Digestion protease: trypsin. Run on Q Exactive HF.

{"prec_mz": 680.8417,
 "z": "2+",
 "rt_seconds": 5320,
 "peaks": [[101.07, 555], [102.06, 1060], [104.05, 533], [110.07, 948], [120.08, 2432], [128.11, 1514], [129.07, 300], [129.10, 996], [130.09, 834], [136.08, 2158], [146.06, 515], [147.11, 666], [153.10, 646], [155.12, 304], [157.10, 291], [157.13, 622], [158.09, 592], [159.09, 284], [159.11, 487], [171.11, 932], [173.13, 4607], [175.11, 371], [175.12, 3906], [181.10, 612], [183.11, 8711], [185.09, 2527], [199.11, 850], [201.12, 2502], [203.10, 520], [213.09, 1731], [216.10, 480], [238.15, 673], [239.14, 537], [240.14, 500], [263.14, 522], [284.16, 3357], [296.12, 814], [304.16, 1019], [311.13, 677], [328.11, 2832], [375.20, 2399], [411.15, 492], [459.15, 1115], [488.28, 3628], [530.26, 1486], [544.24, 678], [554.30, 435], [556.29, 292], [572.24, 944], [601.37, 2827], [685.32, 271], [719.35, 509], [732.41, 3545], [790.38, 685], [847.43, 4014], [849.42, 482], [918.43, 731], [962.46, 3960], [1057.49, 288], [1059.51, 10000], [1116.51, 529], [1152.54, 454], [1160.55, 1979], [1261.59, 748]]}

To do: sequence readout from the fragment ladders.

Precursor neutral mass is 1359.669 Da (m/z 680.8417, charge state 2+).

y ladder, starting at 19.018 for water plus a proton, read from the C-terminus:
y1 175.12: +156.10 = R
y2 304.16: +129.04 = E
y3 375.20: +71.04 = A
y4 488.28: +113.08 = L/I
y5 601.37: +113.09 = L/I
y6 732.41: +131.04 = M
y7 847.43: +115.02 = D
y8 962.46: +115.03 = D
y9 1059.51: +97.05 = P
y10 1160.55: +101.04 = T
End of the y ladder to MH+: 200.13 = possibly L/I + S, or T + V (order not shown)

Putting the steps together: <gap 200.13>TPDDMLLAER. This is not a full sequence. Mass does not tell L from I, so L stands for either.

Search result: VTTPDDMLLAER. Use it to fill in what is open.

200.13 = VT (calculated 200.116)
The peptide's calculated mass is 1359.670 Da.

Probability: 99%
Ions assigned: [(175.12, "y1"), (304.16, "y2"), (375.20, "y3"), (488.28, "y4"), (601.37, "y5"), (732.41, "y6"), (847.43, "y7"), (962.46, "y8"), (1059.51, "y9"), (530.26, "y9++"), (1160.55, "y10"), (201.12, "b2"), (158.09, "y1-NH3"), (183.11, "b2-H2O"), (284.16, "b3-H2O"), (173.13, "a2"), (171.11, "int(TP-CO)"), (175.11, "int(TT-CO)"), (181.10, "int(TP-H2O)"), (185.09, "int(PD-CO)"), (199.11, "int(TP)"), (203.10, "int(TT)"), (213.09, "int(PD)"), (328.11, "int(PDD)"), (459.15, "int(PDDM)"), (572.24, "int(PDDML)"), (685.32, "int(PDDMLL)"), (102.06, "E immonium"), (104.05, "M immonium")]